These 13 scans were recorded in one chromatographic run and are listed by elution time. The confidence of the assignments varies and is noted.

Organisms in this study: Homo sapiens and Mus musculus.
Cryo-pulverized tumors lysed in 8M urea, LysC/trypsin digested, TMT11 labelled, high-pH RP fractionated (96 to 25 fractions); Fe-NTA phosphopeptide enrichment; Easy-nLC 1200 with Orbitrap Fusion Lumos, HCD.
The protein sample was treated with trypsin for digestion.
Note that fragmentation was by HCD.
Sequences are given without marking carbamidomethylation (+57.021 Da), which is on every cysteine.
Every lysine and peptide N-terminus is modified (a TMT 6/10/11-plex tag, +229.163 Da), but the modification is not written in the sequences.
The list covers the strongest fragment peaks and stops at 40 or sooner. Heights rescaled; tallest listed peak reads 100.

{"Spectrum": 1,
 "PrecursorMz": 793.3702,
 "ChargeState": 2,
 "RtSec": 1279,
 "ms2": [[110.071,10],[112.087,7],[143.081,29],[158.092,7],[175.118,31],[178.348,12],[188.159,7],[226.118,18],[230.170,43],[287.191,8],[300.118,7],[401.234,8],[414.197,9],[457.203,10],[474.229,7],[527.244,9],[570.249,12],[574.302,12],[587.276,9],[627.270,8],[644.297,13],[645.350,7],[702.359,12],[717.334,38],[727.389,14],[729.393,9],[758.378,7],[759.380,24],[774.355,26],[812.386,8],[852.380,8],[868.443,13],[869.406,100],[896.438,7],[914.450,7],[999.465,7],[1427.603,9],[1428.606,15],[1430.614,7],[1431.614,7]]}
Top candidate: GNSGGDGPAGP[+15.9949]P[+15.9949]GER (75%)
Fragment assignments: y1 175.118 | y4 474.229 | y5 587.276 | y6 644.297 | y8 812.386 | y9 869.406 | b1 287.191 | b2 401.234 | b6 717.334 | b7 774.355 | b10 999.465 | y1-NH3 158.092 | y4-NH3 457.203 | y5-NH3 570.249 | y6-NH3 627.270 | y9-NH3 852.380 | int GPA 226.118 | int P[+15.9949]GE 300.118 | imm. R-NH3 112.087 | intact tag 230.170

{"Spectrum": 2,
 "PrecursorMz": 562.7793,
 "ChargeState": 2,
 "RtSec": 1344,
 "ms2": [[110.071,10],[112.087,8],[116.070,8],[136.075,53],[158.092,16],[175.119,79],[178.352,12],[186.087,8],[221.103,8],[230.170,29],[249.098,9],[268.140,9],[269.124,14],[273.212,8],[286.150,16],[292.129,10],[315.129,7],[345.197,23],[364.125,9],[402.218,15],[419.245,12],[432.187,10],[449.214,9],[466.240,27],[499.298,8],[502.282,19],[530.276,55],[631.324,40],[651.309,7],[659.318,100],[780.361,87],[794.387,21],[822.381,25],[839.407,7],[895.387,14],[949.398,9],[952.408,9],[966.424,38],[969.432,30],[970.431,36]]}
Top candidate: DGQEYQR (99%)
Modifications: only the fixed ones
Cleavages seen: 6 of 6
Species: Homo sapiens
Termini: one end was not made by the enzyme
Fragment assignments: y1 175.119 | y3 466.240 | y6 780.361 | b1 345.197 | b2 402.218 | b3 530.276 | b4 659.318 | b5 822.381 | y1-NH3 158.092 | y2-NH3 286.150 | y3-NH3 449.214 | a3 502.282 | a4 631.324 | a5 794.387 | int GQ 186.087 | int YQ 292.129 | int GQE 315.129 | imm. R-NH3 112.087 | imm. Y 136.075 | intact tag 230.170

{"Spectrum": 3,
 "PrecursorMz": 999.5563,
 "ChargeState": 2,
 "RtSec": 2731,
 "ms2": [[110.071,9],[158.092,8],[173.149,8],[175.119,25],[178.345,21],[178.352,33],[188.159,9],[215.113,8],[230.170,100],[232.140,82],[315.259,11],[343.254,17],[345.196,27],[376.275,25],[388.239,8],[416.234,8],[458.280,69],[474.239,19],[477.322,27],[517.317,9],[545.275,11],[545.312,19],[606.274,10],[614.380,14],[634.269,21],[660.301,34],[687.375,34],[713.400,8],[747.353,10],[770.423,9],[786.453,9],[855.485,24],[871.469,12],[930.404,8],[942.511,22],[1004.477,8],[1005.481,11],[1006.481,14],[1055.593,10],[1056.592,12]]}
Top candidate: LDSPAGTALSPSGHTK isolated at M+1 (99%)
Modifications: only the fixed ones
Cleavages seen: 12 of 15
Species: Homo sapiens
Fragment assignments: y1 376.275 | y2 477.322 | y3 614.380 | y6 855.485 | b1 343.254 | b2 458.280 | b3 545.312 | b5 713.400 | b6 770.423 | b7 871.469 | b8 942.511 | b9 1055.593 | a1 315.259 | a3 517.317 | imm. H 110.071 | intact tag 230.170 | b9 M+1 1056.592

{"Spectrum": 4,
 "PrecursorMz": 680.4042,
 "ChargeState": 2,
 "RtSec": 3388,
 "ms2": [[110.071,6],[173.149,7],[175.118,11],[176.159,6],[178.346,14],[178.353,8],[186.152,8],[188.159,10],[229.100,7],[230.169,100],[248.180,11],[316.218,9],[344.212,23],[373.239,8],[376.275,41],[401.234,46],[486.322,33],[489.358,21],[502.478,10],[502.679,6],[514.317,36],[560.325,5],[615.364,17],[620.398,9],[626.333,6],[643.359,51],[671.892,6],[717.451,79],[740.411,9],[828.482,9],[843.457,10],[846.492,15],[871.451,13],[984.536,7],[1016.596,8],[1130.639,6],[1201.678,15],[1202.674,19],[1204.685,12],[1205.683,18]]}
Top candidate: NGIEPMLK (99%)
Modifications: only the fixed ones
Cleavages seen: 7 of 7
Termini: one end was not made by the enzyme
Fragment assignments: y1 376.275 | y2 489.358 | y3 620.398 | y4 717.451 | y5 846.492 | y7 1016.596 | b1 344.212 | b2 401.234 | b3 514.317 | b4 643.359 | b5 740.411 | b6 871.451 | b7 984.536 | y5-H2O 828.482 | b4-NH3 626.333 | a1 316.218 | a2 373.239 | a3 486.322 | a4 615.364 | a6 843.457 | prec-NH3²⁺ 671.892 | int PM 229.100 | intact tag 230.169

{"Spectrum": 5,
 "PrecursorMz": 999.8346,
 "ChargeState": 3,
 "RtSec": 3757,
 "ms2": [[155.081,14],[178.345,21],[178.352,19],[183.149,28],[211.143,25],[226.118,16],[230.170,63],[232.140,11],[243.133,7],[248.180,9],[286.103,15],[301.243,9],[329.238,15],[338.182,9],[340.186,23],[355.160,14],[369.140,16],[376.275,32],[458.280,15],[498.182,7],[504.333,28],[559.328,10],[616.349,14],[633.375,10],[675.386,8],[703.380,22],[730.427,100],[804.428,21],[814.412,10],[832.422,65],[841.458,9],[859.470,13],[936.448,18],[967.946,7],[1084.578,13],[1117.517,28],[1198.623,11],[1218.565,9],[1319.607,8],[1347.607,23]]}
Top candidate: VETGSEP[+15.9949]GDTEPLELGGPGAEPEQK (70%)
Fragment assignments: y1 376.275 | y2 504.333 | y3 633.375 | y4 730.427 | y5 859.470 | y8 1084.578 | y10 1198.623 | b1 329.238 | b2 458.280 | b3 559.328 | b4 616.349 | b5 703.380 | b6 832.422 | b9 1117.517 | b10 1218.565 | b11 1347.607 | y5-H2O 841.458 | b6-H2O 814.412 | a1 301.243 | a5 675.386 | a6 804.428 | a11 1319.607 | int GP 155.081 | int PL-CO 183.149 | int PL 211.143 | int PGA 226.118 | int LE 243.133 | int P[+15.9949]GD 286.103 | int EPL 340.186 | int PEQ 355.160 | intact tag 230.170

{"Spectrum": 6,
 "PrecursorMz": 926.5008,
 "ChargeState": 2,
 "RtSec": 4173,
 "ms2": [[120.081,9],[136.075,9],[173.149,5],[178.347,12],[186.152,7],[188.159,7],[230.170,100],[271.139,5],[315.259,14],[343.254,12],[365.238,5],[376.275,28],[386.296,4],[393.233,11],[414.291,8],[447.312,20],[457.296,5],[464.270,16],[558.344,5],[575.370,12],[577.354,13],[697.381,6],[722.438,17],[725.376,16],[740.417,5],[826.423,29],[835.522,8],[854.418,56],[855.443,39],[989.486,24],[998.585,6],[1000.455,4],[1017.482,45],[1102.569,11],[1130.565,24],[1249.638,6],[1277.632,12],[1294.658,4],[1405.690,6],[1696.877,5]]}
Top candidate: LND[-18.0106]GNEYLFQAK (85%)
Modifications: dehydration on D3
Cleavages seen: 9 of 11
Species: Homo sapiens
Fragment assignments: y1 376.275 | y2 447.312 | y3 575.370 | y4 722.438 | y5 835.522 | y6 998.585 | b1 343.254 | b2 457.296 | b5 725.376 | b6 854.418 | b7 1017.482 | b8 1130.565 | b9 1277.632 | b10 1405.690 | y3-NH3 558.344 | b7-NH3 1000.455 | a1 315.259 | a5 697.381 | a6 826.423 | a7 989.486 | a8 1102.569 | a9 1249.638 | imm. F 120.081 | imm. Y 136.075 | intact tag 230.170

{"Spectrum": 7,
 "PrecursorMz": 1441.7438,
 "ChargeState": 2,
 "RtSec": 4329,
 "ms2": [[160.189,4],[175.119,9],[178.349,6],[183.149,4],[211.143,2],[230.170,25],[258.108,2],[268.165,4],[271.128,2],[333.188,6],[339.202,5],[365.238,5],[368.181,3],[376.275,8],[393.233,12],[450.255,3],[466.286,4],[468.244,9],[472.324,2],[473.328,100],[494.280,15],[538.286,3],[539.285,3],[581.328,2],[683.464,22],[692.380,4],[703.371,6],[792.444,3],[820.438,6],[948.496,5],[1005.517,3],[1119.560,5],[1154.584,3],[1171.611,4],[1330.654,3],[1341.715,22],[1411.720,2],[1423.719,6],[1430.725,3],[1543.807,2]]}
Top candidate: YTPTQQGNM[+15.9949]Q[+0.9840]VLVTYGGDPIPK (55%); or YTPTQQGNM[+15.9949]QVLVTYGGDPIPK isolated at M+1 (30%)
A deamidated peptide is hard to tell from a heavier isotope of the unmodified one.
Fragment assignments, assuming the first: y1 376.275 | y2 473.328 | y4 683.464 | b1 393.233 | b2 494.280 | b4 692.380 | b5 820.438 | b6 948.496 | b7 1005.517 | b8 1119.560 | a1 365.238 | a2 466.286 | a5 792.444 | int PI-CO 183.149 | int PI 211.143 | intact tag 230.170

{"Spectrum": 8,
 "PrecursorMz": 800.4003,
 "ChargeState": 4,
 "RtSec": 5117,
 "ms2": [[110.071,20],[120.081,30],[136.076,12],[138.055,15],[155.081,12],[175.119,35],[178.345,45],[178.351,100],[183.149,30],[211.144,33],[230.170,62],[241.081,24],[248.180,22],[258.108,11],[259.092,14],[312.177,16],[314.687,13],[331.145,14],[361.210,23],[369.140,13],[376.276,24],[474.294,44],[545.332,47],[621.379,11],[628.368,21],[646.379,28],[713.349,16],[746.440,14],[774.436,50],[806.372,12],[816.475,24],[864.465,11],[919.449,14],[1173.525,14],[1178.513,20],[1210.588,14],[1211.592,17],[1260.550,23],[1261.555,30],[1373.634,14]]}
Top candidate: MLATQLNPLVEEEQLSSNCVCQIHR (90%)
Modifications: only the fixed ones
Cleavages seen: 11 of 24
Species: Homo sapiens
Termini: one end was not made by the enzyme
Fragment assignments: y1 175.119 | y2 312.177 | y5 713.349 | y9 1173.525 | y10 1260.550 | y11 1373.634 | b1 361.210 | b2 474.294 | b3 545.332 | b4 646.379 | b5 774.436 | b4-H2O 628.368 | a5 746.440 | imm. H 110.071 | intact tag 230.170 | y10 M+1 1261.555

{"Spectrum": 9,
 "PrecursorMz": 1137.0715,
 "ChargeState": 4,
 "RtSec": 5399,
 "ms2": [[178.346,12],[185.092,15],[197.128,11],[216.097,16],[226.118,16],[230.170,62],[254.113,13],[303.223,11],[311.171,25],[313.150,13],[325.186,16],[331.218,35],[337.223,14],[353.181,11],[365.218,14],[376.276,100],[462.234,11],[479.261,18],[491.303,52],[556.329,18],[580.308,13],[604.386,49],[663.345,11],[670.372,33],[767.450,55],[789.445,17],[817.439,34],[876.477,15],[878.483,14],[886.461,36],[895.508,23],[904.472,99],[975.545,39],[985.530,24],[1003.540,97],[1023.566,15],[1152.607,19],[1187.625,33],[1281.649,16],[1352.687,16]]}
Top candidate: TPQNFSVPSPGPLNTPVNPSSVMSPAGSSQAEEQQYLDK isolated at M+1 (85%)
Modifications: only the fixed ones
Cleavages seen: 16 of 38
Fragment assignments: y1 376.276 | y2 491.303 | y3 604.386 | y4 767.450 | y5 895.508 | y6 1023.566 | y7 1152.607 | y8 1281.649 | y9 1352.687 | b1 331.218 | b3 556.329 | b4 670.372 | b5 817.439 | b6 904.472 | b7 1003.540 | b9 1187.625 | y5-NH3 878.483 | b6-H2O 886.461 | b7-H2O 985.530 | a1 303.223 | a5 789.445 | a6 876.477 | a7 975.545 | int PS 185.092 | int VP 197.128 | int NT 216.097 | int PQ 226.118 | int PVN 311.171 | int NTP 313.150 | int PLN 325.186 | int PGPL 365.218 | int PGPLN 479.261 | int PGPLNT 580.308 | intact tag 230.170

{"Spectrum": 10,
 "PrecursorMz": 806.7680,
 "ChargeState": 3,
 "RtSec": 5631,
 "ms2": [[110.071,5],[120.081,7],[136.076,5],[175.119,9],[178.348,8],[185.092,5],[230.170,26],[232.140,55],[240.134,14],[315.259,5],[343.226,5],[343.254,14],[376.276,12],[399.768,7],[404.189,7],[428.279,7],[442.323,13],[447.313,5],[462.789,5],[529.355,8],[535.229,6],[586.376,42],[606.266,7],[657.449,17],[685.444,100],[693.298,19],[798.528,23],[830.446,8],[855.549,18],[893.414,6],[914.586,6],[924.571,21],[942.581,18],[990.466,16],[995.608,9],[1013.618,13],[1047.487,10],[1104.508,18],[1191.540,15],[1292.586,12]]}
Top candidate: LVSGVLGSALTSGGPSLSAMGN[+0.9840]GR (99%)
Modifications: deamidation on N22
Cleavages seen: 21 of 23
Species: Homo sapiens
Fragment assignments: y1 175.119 | y2 232.140 | y4 404.189 | y5 535.229 | y6 606.266 | y7 693.298 | y9 893.414 | y10 990.466 | y11 1047.487 | y12 1104.508 | y13 1191.540 | y14 1292.586 | b1 343.254 | b2 442.323 | b3 529.355 | b4 586.376 | b5 685.444 | b6 798.528 | b7 855.549 | b8 942.581 | b9 1013.618 | b8-H2O 924.571 | b9-H2O 995.608 | a1 315.259 | a5 657.449 | a8 914.586 | int PS 185.092 | intact tag 230.170

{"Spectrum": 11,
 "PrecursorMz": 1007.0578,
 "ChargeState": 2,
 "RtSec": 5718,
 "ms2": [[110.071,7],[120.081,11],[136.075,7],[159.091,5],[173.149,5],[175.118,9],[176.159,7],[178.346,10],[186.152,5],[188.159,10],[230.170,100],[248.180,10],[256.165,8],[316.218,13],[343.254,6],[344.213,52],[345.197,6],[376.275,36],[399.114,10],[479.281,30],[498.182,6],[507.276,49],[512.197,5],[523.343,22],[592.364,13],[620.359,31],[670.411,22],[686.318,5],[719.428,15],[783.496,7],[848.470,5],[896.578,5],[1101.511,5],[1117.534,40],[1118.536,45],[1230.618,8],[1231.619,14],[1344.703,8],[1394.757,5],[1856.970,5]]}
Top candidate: NYIVED[-18.0106]GDIIFFK (45%); or NYIVEDGD[-18.0106]IIFFK (45%)
Positional isomers that this scan does not fully resolve.
Fragment assignments, assuming the first: y1 376.275 | y2 523.343 | y3 670.411 | y4 783.496 | y5 896.578 | b1 344.213 | b2 507.276 | b3 620.359 | b4 719.428 | b5 848.470 | b8 1117.534 | b9 1230.618 | a1 316.218 | a2 479.281 | a3 592.364 | int ED[-18.0106]GD 399.114 | imm. F 120.081 | imm. Y 136.075 | intact tag 230.170 | b8 M+1 1118.536

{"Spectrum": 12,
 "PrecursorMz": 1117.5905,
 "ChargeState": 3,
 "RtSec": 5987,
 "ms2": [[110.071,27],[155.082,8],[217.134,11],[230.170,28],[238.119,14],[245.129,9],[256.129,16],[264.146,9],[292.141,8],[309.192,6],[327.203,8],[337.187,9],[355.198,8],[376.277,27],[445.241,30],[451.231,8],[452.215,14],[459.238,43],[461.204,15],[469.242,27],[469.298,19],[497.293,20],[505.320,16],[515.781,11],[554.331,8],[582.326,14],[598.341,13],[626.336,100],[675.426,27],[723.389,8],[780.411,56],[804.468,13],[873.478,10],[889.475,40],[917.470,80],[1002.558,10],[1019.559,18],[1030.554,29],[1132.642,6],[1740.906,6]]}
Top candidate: D[-18.0106]GIEPGHIPGTVNIPFTDFLSQEGLEK (40%)
Fragment assignments: y1 376.277 | y2 505.320 | y4 675.426 | y5 804.468 | y7 1019.559 | y8 1132.642 | b3 497.293 | b4 626.336 | b5 723.389 | b6 780.411 | b7 917.470 | b7²⁺ 459.238 | b8 1030.554 | b8²⁺ 515.781 | a3 469.298 | a4 598.341 | a7 889.475 | a8 1002.558 | int PG 155.082 | int PF-CO 217.134 | int PGT-H2O 238.119 | int PF 245.129 | int PGT 256.129 | int PGH 292.141 | int VNI 327.203 | int PGTV 355.198 | int PFTD 461.204 | int PGTVN 469.242 | int PGTVNI 582.326 | imm. H 110.071 | intact tag 230.170

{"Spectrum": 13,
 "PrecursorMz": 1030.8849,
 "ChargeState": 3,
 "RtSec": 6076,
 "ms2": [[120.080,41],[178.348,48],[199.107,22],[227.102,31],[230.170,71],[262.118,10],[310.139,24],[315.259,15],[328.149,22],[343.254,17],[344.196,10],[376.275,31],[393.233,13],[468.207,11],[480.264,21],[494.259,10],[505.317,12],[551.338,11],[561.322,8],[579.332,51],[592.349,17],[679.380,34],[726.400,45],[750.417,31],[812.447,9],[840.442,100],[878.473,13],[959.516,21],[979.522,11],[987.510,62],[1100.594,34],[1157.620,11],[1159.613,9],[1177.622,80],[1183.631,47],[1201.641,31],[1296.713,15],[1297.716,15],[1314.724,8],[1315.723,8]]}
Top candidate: YSVFNFLTLPETASLPTTQASSEK isolated at M+1 (99%)
Modifications: only the fixed ones
Cleavages seen: 17 of 23
Species: Homo sapiens
Fragment assignments: y1 376.275 | y2 505.317 | y3 592.349 | y4 679.380 | y5 750.417 | y6 878.473 | y7 979.522 | y9 1177.622 | b1 393.233 | b2 480.264 | b3 579.332 | b4 726.400 | b5 840.442 | b6 987.510 | b7 1100.594 | b8 1201.641 | b9 1314.724 | y9-H2O 1159.613 | b3-H2O 561.322 | b8-H2O 1183.631 | b9-H2O 1296.713 | a3 551.338 | a5 812.447 | a6 959.516 | int PT 199.107 | int PE 227.102 | int FN 262.118 | int PET-H2O 310.139 | int PET 328.149 | imm. F 120.080 | intact tag 230.170 | b9-H2O M+1 1297.716 | b9 M+1 1315.723